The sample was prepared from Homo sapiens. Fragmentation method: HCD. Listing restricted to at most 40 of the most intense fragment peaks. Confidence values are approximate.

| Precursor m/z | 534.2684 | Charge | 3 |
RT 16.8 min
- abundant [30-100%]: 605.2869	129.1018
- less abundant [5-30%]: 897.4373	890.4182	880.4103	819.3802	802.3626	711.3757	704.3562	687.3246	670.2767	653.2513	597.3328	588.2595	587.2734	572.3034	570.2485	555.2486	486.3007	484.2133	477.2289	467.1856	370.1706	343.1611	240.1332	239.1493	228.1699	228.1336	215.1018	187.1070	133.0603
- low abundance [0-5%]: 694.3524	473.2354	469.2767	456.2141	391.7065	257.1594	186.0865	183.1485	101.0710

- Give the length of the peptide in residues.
  15 amino acid residues.

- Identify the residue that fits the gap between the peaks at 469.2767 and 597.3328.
  Between the peaks lies a gap of 128.0561, matching glutamine (Q), for which the residue mass is 128.0586.

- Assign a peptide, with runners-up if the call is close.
  KVPSGQNADVQKTDN (0.99)

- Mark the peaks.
  605.2869 y5 | 711.3757 b7 | 819.3802 y7 | 477.2289 y4 | 704.3562 y6 | 897.4373 b9 | 228.1699 b2 | 588.2595 y5-NH3 | 370.1706 internal-PSGQ | 597.3328 b6 | 133.0603 y1 | 484.2133 internal-PSGQN | 587.2734 y5-H2O | 880.4103 b9-NH3 | 187.1070 internal-DV-CO | 555.2486 internal-PSGQNA | 343.1611 internal-DVQ | 802.3626 y7-NH3 | 890.4182 y8 | 228.1336 internal-VQ | 215.1018 internal-DV | 101.0710 Imm-Q | 186.0865 internal-GQ | 473.2354 internal-QKTD | 257.1594 internal-QK | 694.3524 b7-NH3 | 469.2767 b5 | 391.7065 b8(2+)

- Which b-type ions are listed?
  b2, b5, b6, b7, b8 and b9.

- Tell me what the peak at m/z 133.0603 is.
  m/z 133.0603 is identified as y1, representing the last residue (N), charge 1+.